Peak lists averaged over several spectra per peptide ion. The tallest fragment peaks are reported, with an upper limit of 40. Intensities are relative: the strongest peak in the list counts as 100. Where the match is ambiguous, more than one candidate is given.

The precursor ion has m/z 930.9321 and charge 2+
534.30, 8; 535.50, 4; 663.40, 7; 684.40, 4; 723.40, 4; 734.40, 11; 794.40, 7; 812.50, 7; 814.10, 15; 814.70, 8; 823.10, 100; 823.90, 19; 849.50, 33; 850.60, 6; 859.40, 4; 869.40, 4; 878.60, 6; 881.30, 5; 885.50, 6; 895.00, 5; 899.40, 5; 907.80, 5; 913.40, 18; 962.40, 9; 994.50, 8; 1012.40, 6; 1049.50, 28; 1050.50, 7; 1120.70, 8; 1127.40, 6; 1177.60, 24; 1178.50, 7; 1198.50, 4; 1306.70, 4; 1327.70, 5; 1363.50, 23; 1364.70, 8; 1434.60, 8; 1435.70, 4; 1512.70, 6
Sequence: SEPLAGEGASIDAENASSR
Posterior probability: 99%
Bonds covered: 13 of 18; Protein match: Uncharacterized RING finger protein C2A9.04c (SPBC2A9.04c, Q9Y7K6); Residues: 263-281; Species: Schizosaccharomyces pombe
Peaks accounted for: y(17)++ (823.10) | y(8)+ (849.50) | y(10)+ (1049.50) | y(12)+ (1177.60) | y(14)+ (1363.50) | y(17)-H2O++ (814.10) | y(7)+ (734.40) | y(9)+ (962.40) | b(11)-H2O+ (994.50) | y(5)+ (534.30) | y(11)+ (1120.70) | y(14)+ 13C (1364.70) | y(15)+ (1434.60) | b(9)-H2O+ (794.40) | y(12)+ 13C (1178.50) | b(9)+ (812.50) | y(10)+ 13C (1050.50) | y(6)+ (663.40) | b(12)+ (1127.40) | b(11)+ (1012.40) | y(8)+ 13C (850.60) | b(16)+ (1512.70) | b(10)+ (899.40) | b(14)+ (1327.70) | b(10)-H2O+ (881.30) | y(13)+ (1306.70) | b(7)+ (684.40) | y(15)+ 13C (1435.70) | b(13)+ (1198.50) | b(8)-H2O+ (723.40)

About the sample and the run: The analysed material came from Schizosaccharomyces pombe. Precursors were fragmented using CID. Expect fragment mass errors of up to 0.5 m/z.